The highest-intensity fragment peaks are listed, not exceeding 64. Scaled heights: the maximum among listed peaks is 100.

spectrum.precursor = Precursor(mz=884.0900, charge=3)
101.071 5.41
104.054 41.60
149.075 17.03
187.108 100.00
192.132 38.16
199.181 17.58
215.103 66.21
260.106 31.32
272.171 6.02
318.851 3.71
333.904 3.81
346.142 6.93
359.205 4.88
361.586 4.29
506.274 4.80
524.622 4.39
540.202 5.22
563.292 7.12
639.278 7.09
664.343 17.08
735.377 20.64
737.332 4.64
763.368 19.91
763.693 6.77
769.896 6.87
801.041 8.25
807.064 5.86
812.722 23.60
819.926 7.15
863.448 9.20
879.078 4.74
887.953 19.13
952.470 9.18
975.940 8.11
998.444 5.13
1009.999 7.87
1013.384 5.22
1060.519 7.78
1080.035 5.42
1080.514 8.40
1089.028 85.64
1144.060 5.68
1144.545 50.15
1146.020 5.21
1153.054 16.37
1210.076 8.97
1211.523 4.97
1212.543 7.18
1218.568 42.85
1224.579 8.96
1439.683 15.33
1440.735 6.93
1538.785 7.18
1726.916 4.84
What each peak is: 1439.683: y12, 1538.785: y13 +V, 769.896: y13^2, 887.953: y15^2 +HV, 952.470: y16^2 +E, 1009.999: y17^2 +D, 1060.519: y18^2 +T, 1089.028: y19^2 +G, 1153.054: y20^2 +Q, 1218.568: y21^2 +M, 812.722: y21^3, 215.103: b2 +DV, 346.142: b3 +M, 1013.384: b9, 1211.523: b11 +VV, 1080.035: y19-H2O^2, 1080.514: y19-NH3^2, 1144.060: y20-H2O^2, 1144.545: y20-NH3^2, 1210.076: y21-NH3^2, 187.108: a2, 260.106: int(MQ), 101.071: imm(Q), 104.054: imm(M)
Candidates:
1. DVMQGTDEHVVC[+57.0215]KVQHPN[+0.9840]GNKEK | tentative, 55%
2. DVMQGTDEHVVC[+57.0215]KVQ[+0.9840]HPNGNKEK | doubtful, 20%
3. DVMQGTDEHVVC[+57.0215]KVQHPNGN[+0.9840]KEK | doubtful, 15%
The doubt is over which residue is modified.
Species: Homo sapiens

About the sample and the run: The sample originates from Homo sapiens. Cleavage enzyme: trypsin. The spectra were recorded with HCD fragmentation.